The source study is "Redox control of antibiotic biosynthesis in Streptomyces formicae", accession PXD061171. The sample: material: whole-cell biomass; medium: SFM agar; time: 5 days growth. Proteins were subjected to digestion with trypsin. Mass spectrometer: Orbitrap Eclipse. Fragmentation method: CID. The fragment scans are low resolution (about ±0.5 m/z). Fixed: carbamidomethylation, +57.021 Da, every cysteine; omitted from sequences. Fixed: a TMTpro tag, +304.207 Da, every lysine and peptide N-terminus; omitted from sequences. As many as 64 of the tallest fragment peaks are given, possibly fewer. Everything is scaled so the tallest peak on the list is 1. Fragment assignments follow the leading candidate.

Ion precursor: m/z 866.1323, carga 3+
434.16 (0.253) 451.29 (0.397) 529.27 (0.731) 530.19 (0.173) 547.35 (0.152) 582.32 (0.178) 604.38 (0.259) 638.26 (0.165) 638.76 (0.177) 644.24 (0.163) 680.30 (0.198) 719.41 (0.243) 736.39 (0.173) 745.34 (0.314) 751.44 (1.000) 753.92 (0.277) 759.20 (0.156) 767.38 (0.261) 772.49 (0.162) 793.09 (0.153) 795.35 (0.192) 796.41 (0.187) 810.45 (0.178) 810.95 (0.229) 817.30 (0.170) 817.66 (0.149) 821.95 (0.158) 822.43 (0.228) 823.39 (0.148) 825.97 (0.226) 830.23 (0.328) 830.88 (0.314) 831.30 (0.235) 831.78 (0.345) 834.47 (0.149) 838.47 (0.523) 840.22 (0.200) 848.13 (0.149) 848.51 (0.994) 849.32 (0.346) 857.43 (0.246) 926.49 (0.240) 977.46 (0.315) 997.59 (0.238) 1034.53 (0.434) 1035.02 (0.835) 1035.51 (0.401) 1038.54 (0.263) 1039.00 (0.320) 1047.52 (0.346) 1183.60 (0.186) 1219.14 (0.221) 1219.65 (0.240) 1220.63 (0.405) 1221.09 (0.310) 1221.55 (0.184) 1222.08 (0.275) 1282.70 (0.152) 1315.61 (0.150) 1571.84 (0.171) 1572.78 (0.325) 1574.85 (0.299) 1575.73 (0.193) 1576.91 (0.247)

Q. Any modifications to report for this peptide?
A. Nope.

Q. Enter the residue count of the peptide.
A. Peptide length = 18 residues.

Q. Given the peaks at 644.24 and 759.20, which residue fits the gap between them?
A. Observed 114.96, residue mass 115.03, matched to aspartate (D).

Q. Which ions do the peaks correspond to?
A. 434.16 is b1, 529.27 is y5, 530.19 is y5 isotope, 582.32 is b5^2+, 644.24 is y6, 753.92 is b8^2+, 759.20 is y7, 810.95 is b9^2+, 830.23 is y8, 830.88 is y15^2+, 977.46 is y9, 1035.02 is b13^2+, 1219.65 is y11

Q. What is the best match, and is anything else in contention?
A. EAKPELTELFADDPEGAR, probability 99%

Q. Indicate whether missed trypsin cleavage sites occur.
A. Missed cleavages: none.

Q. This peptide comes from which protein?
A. RecB family exonuclease (KY5_1455, A0A291Q4P4), residues 87 to 104.

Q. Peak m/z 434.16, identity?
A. The peak at m/z 434.16 comes from b1, that is, the first residue (E), charge 1+.